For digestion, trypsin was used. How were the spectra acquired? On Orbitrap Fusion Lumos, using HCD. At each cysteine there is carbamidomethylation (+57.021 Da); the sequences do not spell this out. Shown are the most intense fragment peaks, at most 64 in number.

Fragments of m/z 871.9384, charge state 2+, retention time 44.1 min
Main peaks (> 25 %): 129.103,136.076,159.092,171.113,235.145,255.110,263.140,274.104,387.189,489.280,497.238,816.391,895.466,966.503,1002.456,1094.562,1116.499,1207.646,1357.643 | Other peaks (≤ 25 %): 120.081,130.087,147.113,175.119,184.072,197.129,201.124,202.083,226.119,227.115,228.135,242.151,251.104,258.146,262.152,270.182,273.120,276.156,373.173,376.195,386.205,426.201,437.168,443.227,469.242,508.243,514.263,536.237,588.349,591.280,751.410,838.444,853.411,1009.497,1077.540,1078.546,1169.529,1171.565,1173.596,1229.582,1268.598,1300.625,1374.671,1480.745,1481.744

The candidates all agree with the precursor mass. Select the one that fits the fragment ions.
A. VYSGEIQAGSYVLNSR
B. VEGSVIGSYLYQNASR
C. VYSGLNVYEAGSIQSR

VYSGEIQAGSYVLNSR, choice A. Match counts for b and y ions: 15 for A, 4 for B and 5 for C.

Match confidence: firm
What each peak is: immonium Y at 136.08, y1 at 175.12, internal NS-H2O at 184.07, internal NS at 202.08, internal LN at 228.14, a2 at 235.15, internal IQ at 242.15, internal YS at 251.10, y2 at 262.15, b2 at 263.14, internal SGE at 274.10, y3 at 376.20, internal SGEI at 387.19, internal YSGE at 437.17, y4 at 489.28, a5 at 508.24, b5 at 536.24, y5 at 588.35, y6 at 751.41, y7 at 838.44, y8 at 895.47, y9 at 966.50, y10-NH3 at 1077.54, y10-NH3 M+1 at 1078.55, y10 at 1094.56, y11 at 1207.65, y14 at 1480.75, b14 at 1481.74